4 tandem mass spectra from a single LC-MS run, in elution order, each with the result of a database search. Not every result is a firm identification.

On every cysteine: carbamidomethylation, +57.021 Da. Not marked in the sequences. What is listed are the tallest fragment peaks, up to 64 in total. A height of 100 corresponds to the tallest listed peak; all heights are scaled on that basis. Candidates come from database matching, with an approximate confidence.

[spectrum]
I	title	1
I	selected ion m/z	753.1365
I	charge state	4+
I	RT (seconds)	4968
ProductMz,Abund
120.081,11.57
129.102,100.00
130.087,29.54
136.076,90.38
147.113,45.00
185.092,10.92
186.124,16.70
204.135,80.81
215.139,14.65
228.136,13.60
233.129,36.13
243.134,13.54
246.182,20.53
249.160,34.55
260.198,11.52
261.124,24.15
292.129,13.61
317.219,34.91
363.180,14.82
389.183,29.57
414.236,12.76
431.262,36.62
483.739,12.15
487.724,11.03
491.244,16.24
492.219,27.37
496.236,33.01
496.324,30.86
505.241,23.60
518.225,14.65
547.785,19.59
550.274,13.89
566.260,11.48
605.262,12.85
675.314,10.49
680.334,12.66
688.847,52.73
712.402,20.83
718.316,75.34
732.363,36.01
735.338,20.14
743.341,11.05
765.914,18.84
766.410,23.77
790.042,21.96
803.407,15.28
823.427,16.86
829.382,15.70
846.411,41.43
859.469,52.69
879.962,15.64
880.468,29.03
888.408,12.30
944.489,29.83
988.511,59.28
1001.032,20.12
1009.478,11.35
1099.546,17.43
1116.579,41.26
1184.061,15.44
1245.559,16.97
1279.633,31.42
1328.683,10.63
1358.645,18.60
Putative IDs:
#1 [Carbamyl]-YREPEKYIELDGDRLTTEDLVNLGK (very strong, 99%)
What each peak is:
  147.113 y1 +K
  204.135 y2 +G
  317.219 y3 +L
  431.262 y4 +N
  765.914 y14²⁺
  823.427 y15²⁺ +D
  879.962 y16²⁺ +L
  944.489 y17²⁺ +E
  1001.032 y18²⁺ +I
  363.180 b2 +[Carbamyl]-YR
  492.219 b3 +E
  718.316 b5 +PE
  846.411 b6 +K
  1009.478 b7 +Y
  505.241 b7²⁺
  1184.061 b19²⁺
  129.102 y1-H2O
  130.087 y1-NH3
  186.124 y2-H2O
  414.236 y4-NH3
  829.382 b6-NH3
  496.236 b7-H2O²⁺
  215.139 internal LT
  228.136 internal NL
  243.134 internal IE
  136.076 imm Y
  766.410 y14²⁺ iso1
  880.468 y16²⁺ iso1

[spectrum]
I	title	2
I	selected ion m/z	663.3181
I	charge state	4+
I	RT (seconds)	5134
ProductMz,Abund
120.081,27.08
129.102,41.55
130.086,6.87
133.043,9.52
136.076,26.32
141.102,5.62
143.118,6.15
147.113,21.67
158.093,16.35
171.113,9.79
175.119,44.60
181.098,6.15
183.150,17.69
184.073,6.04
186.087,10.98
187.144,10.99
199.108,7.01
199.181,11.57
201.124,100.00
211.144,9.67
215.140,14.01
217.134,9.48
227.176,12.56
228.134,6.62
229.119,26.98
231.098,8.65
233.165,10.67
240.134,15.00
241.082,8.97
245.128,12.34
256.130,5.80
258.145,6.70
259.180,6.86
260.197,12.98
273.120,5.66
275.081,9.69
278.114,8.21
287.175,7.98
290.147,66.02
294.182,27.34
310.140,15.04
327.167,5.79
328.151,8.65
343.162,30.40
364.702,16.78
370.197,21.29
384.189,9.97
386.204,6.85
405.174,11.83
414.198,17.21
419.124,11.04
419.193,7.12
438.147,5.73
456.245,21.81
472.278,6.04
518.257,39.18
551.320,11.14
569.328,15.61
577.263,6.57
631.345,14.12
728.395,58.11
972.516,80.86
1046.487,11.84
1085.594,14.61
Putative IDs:
#1 DINAYNCEEPTEKLPFPIIDDR picked at isotope +1 (strong, 85%)
What each peak is:
  175.119 y1 +R
  290.147 y2 +D
  405.174 y3 +D
  518.257 y4 +I
  631.345 y5 +I
  728.395 y6 +P
  364.702 y6²⁺
  972.516 y8 +PF
  1085.594 y9 +L
  229.119 b2 +DI
  343.162 b3 +N
  414.198 b4 +A
  577.263 b5 +Y
  158.093 y1-NH3
  273.120 y2-NH3
  201.124 a2
  386.204 a4
  171.113 internal PT-CO
  181.098 internal PT-H2O
  183.150 internal LP-CO
  186.087 internal NA
  199.108 internal PT
  199.181 internal II-CO
  211.144 internal LP
  217.134 internal PF-CO
  227.176 internal II
  228.134 internal IN
  231.098 internal TE
  240.134 internal EK-H2O
  245.128 internal PF
  258.145 internal EK
  275.081 internal NC
  278.114 internal YN
  310.140 internal EPT-H2O
  328.151 internal EPT
  419.124 internal CEE
  438.147 internal YNC
  456.245 internal PTEK
  472.278 internal TEKL
  569.328 internal PTEKL
  120.081 imm F
  133.043 imm C(cam)
  136.076 imm Y

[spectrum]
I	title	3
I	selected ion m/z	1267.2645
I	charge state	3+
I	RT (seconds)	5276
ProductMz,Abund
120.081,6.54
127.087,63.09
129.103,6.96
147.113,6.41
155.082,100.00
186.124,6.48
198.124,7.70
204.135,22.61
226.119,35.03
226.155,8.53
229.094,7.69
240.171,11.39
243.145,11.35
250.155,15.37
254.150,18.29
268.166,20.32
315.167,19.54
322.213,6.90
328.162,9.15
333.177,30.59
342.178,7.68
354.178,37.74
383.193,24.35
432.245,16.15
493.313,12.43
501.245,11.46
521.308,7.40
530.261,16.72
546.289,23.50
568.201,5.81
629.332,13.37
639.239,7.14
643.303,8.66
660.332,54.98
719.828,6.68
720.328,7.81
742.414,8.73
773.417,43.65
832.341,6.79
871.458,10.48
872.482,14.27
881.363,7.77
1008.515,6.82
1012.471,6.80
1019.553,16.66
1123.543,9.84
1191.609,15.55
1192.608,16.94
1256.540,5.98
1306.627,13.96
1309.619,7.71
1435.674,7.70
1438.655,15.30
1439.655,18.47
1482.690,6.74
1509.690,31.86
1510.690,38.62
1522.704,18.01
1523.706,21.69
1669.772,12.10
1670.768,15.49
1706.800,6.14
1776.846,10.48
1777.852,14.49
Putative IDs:
#1 GPLPGVEFVLEHDGEEAPQQFSEDGDFVINNVEGK picked at isotope +1 (moderate, 65%)
#2 GPLPGVEFVLEHDGEEAPQ[Deamidated]QFSEDGDFVINNVEGK (very weak, 15%)
#3 GPLPGVEFVLEHDGEEAPQQ[Deamidated]FSEDGDFVINNVEGK (very weak, 10%)
What each peak is (first sequence):
  147.113 y1 +K
  204.135 y2 +G
  333.177 y3 +E
  432.245 y4 +V
  546.289 y5 +N
  660.332 y6 +N
  773.417 y7 +I
  872.482 y8 +V
  1019.553 y9 +F
  1191.609 y11 +GD
  1306.627 y12 +D
  1435.674 y13 +E
  1522.704 y14 +S
  1669.772 y15 +F
  155.082 b2 +GP
  268.166 b3 +L
  521.308 b6 +PGV
  1776.846 b17
  129.103 y1-H2O
  186.124 y2-H2O
  315.167 y3-H2O
  643.303 y6-NH3
  250.155 b3-H2O
  629.332 b12-H2O²⁺
  127.087 a2
  240.171 a3
  493.313 a6
  198.124 internal PQ-CO
  226.119 internal PQ
  229.094 internal NN
  254.150 internal PGV
  328.162 internal NNV
  342.178 internal INN
  354.178 internal PQQ
  383.193 internal PGVE
  501.245 internal PQQF
  530.261 internal PGVEF
  120.081 imm F
  1192.608 y11 iso1
  1523.706 y14 iso1
  1670.768 y15 iso1
  1777.852 b17 iso1

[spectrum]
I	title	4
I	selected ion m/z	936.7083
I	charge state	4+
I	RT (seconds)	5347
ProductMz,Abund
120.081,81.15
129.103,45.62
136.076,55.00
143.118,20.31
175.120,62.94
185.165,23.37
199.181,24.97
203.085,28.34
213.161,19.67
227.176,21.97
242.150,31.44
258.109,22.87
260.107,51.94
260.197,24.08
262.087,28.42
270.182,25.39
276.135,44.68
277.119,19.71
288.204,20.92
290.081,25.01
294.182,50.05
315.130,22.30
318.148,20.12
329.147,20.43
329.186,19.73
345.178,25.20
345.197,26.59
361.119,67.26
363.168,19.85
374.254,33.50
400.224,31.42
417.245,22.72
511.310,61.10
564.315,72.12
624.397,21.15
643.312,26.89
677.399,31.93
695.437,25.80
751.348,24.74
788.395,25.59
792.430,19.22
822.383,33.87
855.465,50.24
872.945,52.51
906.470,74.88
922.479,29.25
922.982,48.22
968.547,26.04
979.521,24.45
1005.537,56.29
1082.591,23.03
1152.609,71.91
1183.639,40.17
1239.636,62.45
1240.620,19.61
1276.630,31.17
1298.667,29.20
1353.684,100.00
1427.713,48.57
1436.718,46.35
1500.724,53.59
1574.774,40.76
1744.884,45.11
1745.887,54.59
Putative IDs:
#1 FQSSAVMALQEACEAYLVGLFEDTNLCAIHAKR picked at isotope +1 (strong, 90%)
What each peak is:
  175.120 y1 +R
  374.254 y3 +AK
  511.310 y4 +H
  624.397 y5 +I
  695.437 y6 +A
  855.465 y7 +C
  968.547 y8 +L
  1082.591 y9 +N
  1183.639 y10 +T
  1298.667 y11 +D
  1427.713 y12 +E
  1574.774 y13 +F
  1744.884 y15 +GL
  872.945 y15²⁺
  922.479 y16²⁺ +V
  1240.620 y21²⁺
  276.135 b2 +FQ
  363.168 b3 +S
  751.348 b7
  822.383 b8 +A
  270.182 internal LVG
  329.147 internal QEA
  345.178 internal SSAV
  361.119 internal EAC
  120.081 imm F
  136.076 imm Y
  922.982 y16²⁺ iso1
  1745.887 y15 iso1

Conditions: Sampled organism(s): Homo sapiens. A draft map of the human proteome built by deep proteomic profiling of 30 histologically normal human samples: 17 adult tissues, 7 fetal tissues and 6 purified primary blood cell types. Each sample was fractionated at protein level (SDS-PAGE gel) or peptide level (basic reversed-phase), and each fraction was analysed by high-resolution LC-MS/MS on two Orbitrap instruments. Protein digestion was performed with trypsin. Fragmentation | HCD.